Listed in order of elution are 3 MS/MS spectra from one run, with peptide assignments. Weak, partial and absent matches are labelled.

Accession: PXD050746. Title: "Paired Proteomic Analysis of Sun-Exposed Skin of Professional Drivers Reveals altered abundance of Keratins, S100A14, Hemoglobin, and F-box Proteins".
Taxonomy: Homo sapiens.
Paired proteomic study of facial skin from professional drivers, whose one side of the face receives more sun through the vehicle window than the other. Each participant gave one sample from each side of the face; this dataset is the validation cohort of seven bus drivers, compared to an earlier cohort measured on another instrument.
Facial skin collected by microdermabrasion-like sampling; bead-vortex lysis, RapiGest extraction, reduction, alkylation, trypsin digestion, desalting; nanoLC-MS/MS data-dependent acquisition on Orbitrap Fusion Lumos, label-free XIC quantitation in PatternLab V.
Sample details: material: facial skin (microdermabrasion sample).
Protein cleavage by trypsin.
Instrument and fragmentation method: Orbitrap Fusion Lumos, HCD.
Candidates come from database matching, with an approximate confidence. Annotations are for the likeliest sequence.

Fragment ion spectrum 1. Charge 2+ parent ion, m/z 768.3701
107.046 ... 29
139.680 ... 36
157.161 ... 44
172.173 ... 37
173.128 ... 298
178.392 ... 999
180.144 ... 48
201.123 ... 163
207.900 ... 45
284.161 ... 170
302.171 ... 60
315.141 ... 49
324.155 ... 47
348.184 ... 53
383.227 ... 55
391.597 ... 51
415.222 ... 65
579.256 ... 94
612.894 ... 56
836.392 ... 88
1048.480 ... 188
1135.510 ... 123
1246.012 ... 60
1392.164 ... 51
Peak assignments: 173.128 [a2], 201.123 [b2], 284.161 [b3-H2O], 302.171 [b3], 348.184 [y4], 383.227 [b4-H2O], 579.256 [y6], 836.392 [y9], 1048.480 [y11], 1135.510 [y12]
Best candidate: TVTVSPDGSLC(cam)ASGGK
Reliability: highly likely, 90%
Other possibilities: -

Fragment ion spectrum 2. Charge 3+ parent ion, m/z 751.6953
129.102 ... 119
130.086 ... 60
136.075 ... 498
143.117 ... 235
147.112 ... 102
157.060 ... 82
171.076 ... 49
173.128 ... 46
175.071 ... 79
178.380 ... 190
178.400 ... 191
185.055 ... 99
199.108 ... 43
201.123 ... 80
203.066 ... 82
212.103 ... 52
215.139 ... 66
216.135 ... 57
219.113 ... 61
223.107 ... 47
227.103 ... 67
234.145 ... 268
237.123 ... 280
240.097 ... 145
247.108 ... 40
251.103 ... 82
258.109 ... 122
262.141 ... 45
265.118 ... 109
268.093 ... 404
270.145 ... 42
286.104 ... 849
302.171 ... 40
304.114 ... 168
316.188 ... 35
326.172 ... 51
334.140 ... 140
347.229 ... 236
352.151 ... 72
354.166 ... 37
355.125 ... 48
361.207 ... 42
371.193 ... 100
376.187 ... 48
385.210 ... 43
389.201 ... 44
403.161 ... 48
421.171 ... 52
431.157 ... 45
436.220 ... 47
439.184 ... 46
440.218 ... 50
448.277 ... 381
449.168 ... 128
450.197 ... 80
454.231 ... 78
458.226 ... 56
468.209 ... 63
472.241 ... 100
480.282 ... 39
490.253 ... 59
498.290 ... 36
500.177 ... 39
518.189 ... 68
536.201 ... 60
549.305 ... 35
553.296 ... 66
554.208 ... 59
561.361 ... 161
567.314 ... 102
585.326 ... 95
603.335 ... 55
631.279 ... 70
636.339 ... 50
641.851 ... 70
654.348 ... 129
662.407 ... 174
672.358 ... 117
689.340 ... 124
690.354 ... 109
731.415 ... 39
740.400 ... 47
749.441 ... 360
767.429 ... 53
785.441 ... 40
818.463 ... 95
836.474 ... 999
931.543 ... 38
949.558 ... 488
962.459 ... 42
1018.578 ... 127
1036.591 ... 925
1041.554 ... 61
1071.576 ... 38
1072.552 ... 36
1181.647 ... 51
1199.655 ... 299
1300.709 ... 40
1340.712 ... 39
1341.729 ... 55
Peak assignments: 129.102 [y1-H2O], 130.086 [y1-NH3], 147.112 [y1], 216.135 [y2-H2O], 234.145 [y2], 240.097 [b2-H2O], 258.109 [b2], 354.166 [b3-NH3], 371.193 [b3], 1018.578 [b8]
Best candidate: QEILKKFMDQ(deam)HPEMDFSK picked at isotope +1
Reliability: about even, 40%
Other possibilities: -

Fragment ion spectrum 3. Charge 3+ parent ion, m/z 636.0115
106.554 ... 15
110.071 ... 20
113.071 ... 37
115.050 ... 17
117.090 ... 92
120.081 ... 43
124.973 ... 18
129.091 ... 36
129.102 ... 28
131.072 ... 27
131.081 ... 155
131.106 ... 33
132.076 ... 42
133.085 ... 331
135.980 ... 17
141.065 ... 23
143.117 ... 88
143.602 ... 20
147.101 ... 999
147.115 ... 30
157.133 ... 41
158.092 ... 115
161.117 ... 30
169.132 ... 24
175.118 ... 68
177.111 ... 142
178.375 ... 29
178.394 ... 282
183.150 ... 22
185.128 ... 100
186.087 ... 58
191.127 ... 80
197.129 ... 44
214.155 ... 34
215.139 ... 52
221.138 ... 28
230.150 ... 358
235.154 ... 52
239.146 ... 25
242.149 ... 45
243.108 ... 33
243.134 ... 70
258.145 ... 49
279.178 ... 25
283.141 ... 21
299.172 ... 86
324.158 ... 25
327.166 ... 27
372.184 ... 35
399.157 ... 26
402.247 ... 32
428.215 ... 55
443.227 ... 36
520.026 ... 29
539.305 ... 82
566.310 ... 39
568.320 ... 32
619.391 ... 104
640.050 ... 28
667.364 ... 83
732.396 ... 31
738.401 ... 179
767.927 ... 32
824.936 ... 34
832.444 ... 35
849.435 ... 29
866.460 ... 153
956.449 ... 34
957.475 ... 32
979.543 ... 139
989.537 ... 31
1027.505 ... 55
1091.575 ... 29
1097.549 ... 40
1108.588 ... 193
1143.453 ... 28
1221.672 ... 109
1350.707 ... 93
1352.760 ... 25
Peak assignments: 110.071 [imm H], 131.081 [a1], 158.092 [y1-NH3], 175.118 [y1], 230.150 [a2], 258.145 [b2], 299.172 [int NAL], 372.184 [b3], 402.247 [y3], 428.215 [int NALE], 443.227 [b4], 539.305 [y4], 667.364 [y5], 732.396 [y12 2+], 738.401 [y6], 767.927 [y13 2+], 824.936 [y14 2+], 849.435 [y7-NH3], 866.460 [y7], 979.543 [y8], 1091.575 [y9-NH3], 1108.588 [y9], 1221.672 [y10], 1350.707 [y11]
Best candidate: (cam)-TVNALEIELQAQHNLR
Reliability: more likely than not, 70%
Other possibilities: -